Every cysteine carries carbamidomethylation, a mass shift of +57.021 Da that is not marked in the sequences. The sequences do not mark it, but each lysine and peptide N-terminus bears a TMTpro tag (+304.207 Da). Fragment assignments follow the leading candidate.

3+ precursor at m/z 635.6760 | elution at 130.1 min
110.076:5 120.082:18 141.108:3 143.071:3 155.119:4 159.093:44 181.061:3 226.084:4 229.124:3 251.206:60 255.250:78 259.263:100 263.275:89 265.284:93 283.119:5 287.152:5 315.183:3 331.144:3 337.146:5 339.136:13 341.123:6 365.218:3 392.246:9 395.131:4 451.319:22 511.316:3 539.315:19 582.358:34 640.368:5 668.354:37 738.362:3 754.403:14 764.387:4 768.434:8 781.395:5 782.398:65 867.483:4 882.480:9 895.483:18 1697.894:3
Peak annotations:
  782.398 b(4)
  159.093 immonium W
  668.354 b(3)
  582.358 y(2)
  451.319 y(1)
  539.315 b(2)
  120.082 immonium F
  895.483 b(5)
  754.403 a(4)
  392.246 b(1)
  882.480 y(4)
  768.434 y(3)
  764.387 b(4)-H2O
  867.483 a(5)
  511.316 a(2)
ID: SFENIQNWMK
Confidence: very high, 99%
Also possible: none in contention
Calculated mass: 1904.0111 Da; Mass error: -2.6 ppm; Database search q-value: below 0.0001; Order not fixed by the main ion series: none

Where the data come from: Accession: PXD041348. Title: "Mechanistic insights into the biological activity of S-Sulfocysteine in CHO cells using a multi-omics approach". The sample comes from Cricetulus griseus. Sample conditions: run type: fraction series; strain: CHO-K1 GS; material: cells; extract: tryptic peptides, high pH reversed-phase fraction; fraction: fraction 4. Cleavage enzyme: trypsin. Acquisition instrument: timsTOF Pro.